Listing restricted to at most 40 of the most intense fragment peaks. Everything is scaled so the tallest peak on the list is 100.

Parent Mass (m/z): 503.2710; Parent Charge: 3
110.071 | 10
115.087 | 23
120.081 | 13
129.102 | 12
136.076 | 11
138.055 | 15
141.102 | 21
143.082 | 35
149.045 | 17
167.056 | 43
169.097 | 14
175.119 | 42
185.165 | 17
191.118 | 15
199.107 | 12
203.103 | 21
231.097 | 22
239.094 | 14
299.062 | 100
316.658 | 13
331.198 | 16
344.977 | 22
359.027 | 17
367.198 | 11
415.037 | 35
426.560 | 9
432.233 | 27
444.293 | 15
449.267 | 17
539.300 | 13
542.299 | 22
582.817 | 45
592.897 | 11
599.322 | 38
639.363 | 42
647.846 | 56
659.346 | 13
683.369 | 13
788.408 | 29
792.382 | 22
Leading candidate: AAAPNADLTGTRPPR (prob. 90%)
Backbone bonds with an ion: 6 of 14; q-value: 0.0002; From protein: Oxidoreductase (FRAAL3794, Q0RJ75); Protein positions: 288-302; Precursor neutral mass: 1506.791 Da
Assignments:
647.846 → y12++
175.119 → y1
599.322 → y11++
143.082 → b2
432.233 → y12+++
115.087 → a2
542.299 → y10++
449.267 → y8++
683.369 → y13++

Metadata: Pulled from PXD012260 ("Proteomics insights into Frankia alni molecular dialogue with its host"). Organism(s): Frankia alni ACN14a. Experimental condition: strain: ACN14a. The protease here was trypsin. Spectrometer: Q Exactive.